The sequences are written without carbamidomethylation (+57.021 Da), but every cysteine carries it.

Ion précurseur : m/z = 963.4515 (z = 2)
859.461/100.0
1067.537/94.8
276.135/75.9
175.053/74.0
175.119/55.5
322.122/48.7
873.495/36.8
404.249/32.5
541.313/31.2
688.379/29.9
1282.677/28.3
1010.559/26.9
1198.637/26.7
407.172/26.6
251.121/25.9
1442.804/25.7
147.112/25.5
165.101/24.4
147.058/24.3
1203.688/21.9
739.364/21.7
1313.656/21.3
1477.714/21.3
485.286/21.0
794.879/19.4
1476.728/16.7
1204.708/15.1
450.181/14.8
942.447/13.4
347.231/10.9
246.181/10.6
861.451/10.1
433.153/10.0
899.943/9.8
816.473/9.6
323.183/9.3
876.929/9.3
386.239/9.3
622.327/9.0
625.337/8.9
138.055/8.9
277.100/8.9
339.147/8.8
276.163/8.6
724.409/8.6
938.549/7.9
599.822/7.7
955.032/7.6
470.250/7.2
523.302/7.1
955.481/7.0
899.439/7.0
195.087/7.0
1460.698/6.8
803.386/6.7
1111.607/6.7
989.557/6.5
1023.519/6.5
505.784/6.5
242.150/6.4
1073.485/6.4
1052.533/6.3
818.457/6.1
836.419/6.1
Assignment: (carb)-MFQYDSTHGKFHGTVK
How sure: 0.99
Alternatives: none
PTMs: carbamylation on the N-terminus
Formula: C86H124N24O25S
Backbone bonds with an ion: 15 of 15
From protein: Glyceraldehyde-3-phosphate dehydrogenase (GAPDH, P04406)
Protein positions: 46-61
Taxon: Homo sapiens
Observed mass: 1924.888 Da
Residues the ladder does not order: none
Fragment ions: 147.112 [y1], 246.181 [y2], 347.231 [y3], 404.249 [y4], 541.313 [y5], 688.379 [y6], 816.473 [y7], 873.495 [y8], 1010.559 [y9], 505.784 [y9++], 1111.607 [y10], 1198.637 [y11], 599.822 [y11++], 1313.656 [y12], 1476.728 [y13], 175.053 [b1], 322.122 [b2], 450.181 [b3], 386.239 [y4-H2O], 523.302 [y5-H2O], 433.153 [b3-NH3], 147.058 [a1], 323.183 [int. HGK], 470.250 [int. HGKF]

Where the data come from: Organism of origin: Homo sapiens. Recorded for this sample: material: lung tissue; clinical group: lung squamous cell carcinoma tumor; method: label-free LC-MS/MS, Q Exactive, basic reversed-phase fractionation; fraction: bRPLC fraction 11. Fragmentation mode: HCD.